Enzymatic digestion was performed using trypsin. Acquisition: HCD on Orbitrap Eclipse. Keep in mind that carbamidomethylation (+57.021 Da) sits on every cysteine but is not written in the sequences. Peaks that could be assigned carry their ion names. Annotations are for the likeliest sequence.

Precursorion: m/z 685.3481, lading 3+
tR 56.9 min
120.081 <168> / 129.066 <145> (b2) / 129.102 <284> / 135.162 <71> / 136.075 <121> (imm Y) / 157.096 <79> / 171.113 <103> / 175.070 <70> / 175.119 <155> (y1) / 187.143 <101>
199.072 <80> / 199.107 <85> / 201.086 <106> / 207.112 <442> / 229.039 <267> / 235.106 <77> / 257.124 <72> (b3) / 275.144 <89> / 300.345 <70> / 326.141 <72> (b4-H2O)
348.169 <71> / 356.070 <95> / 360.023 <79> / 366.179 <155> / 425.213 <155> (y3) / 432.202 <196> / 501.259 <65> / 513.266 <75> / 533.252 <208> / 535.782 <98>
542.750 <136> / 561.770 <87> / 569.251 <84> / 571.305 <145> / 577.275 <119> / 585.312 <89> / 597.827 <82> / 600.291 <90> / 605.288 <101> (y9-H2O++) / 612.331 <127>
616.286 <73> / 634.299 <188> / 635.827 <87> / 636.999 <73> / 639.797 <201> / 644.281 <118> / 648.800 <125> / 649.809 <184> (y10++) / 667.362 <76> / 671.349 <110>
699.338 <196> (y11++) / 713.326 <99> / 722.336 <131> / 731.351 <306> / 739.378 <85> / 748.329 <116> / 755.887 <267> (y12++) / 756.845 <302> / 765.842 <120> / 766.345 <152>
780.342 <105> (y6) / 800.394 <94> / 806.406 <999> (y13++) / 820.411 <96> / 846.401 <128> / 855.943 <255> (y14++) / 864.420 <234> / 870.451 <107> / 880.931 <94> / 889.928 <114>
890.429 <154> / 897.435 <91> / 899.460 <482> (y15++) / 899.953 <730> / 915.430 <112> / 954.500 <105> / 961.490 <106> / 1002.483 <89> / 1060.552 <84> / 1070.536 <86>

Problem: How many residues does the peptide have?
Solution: The peptide is 18 residues long.

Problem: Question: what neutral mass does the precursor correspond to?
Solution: Subtract 1.00728 from the m/z and multiply the result by 3: 2053.022 Da.

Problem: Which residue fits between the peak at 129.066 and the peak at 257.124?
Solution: Taking the difference yields 128.058, in agreement with glutamine (Q), residue mass 128.059.

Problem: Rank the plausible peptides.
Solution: AGQSVTIVAQYRPEEYSR [99%]
Another precursor seems to contribute: SFSSGLHHSLSSSESLPGSPTHSLSPSPTTPCR/5 at m/z 685.13, with b2 235.11, y3 432.20, y4 533.25, y5 634.30, y6 731.35, y8 915.43